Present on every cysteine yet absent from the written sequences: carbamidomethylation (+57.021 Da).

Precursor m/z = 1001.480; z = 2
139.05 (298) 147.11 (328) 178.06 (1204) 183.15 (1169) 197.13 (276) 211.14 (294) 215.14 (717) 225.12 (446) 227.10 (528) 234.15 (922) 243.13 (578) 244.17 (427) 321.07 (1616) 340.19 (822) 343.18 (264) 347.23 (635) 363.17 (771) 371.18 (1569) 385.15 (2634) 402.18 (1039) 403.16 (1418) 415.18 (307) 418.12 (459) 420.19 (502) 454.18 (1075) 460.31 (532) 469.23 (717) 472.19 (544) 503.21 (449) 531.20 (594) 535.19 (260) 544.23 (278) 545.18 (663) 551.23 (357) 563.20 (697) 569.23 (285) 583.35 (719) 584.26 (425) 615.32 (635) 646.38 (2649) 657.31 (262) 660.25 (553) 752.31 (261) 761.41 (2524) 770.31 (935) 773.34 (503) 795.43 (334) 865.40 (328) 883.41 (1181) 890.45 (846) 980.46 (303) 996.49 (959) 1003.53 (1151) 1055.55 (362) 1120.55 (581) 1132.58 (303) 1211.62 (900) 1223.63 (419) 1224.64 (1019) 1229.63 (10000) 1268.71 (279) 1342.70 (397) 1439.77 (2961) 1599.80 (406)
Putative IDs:
  ELCCPIPELEN[Deamidated]GEIISK, secure
PTMs: deamidation on N11 | Monoisotopic mass: 2000.9435 Da | Matched intensity: 72% | Order not shown by the fragments: E1-L2, G12-E13
Assignments: 147.11 -> y1, 183.15 -> int(PI-CO), 211.14 -> int(PI), 215.14 -> a2, 225.12 -> b2-H2O, 227.10 -> int(PE), 234.15 -> y2, 243.13 -> b2, 321.07 -> int(CC), 340.19 -> int(IPE), 347.23 -> y3, 371.18 -> int(CPI), 385.15 -> b3-H2O, 403.16 -> b3, 415.18 -> int(LEN[Deamidated]G), 418.12 -> int(CCP), 460.31 -> y4, 469.23 -> int(PELE), 531.20 -> int(LCCP), 545.18 -> b4-H2O, 563.20 -> b4, 584.26 -> int(PELEN[Deamidated]), 615.32 -> y11^2+, 646.38 -> y6, 660.25 -> b5, 761.41 -> y7, 773.34 -> b6, 890.45 -> y8, 1003.53 -> y9, 1132.58 -> y10, 1211.62 -> y11-H2O, 1229.63 -> y11, 1342.70 -> y12, 1439.77 -> y13, 1599.80 -> y14

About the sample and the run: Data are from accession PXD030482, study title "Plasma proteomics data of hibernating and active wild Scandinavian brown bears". Sample: Ursus arctos arctos. Sample conditions: material: blood plasma (EDTA); extract: 50K MWCO filter permeate. Enzymatic digestion was performed using trypsin. How were the spectra acquired? On Q Exactive HF, using HCD.